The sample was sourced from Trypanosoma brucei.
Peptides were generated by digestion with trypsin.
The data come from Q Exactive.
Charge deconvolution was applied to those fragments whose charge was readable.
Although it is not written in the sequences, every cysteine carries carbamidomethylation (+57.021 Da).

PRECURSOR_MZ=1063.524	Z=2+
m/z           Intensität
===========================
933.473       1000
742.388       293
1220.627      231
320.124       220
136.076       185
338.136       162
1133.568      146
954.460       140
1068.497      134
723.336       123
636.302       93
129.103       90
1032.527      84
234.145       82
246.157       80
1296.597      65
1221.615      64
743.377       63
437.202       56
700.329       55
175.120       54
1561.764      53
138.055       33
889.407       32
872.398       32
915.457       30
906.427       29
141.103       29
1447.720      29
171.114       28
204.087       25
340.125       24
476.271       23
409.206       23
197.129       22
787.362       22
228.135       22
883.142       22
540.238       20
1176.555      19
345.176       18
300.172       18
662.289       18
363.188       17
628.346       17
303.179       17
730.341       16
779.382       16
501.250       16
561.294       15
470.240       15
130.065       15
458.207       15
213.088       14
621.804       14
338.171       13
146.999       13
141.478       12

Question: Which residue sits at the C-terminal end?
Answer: That is lysine (K).

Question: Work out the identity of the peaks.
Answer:
234.15 y(2)
363.19 y(3)
476.27 y(4)
636.30 y(5)
723.34 y(6)
933.47 y(8)
1032.53 y(9)
1133.57 y(10)
1220.63 y(11)
1447.72 y(13)
1561.76 y(14)
338.14 b(3)
437.20 b(4)
906.43 b(8)
129.10 y(1)-H2O
345.18 y(3)-H2O
915.46 y(8)-H2O
320.12 b(3)-H2O
662.29 b(6)-NH3
889.41 b(8)-NH3
1176.56 b(11)-NH3
409.21 a(4)
197.13 VP internal
228.14 VQ internal
458.21 PLSC internal
700.33 PLSCLE internal
136.08 imm(Y)

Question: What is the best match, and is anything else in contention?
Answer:
1. SSYVQNNLSTVPLSCLESK	99%

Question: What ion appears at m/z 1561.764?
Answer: What appears at m/z 1561.764 is y(14), namely the last 14 residues (NNLSTVPLSCLESK), charge 1+.

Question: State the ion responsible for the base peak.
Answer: m/z 933.473 = y(8); the last 8 residues (PLSCLESK), charge 1+.

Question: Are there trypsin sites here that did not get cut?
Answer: Missed sites: 0.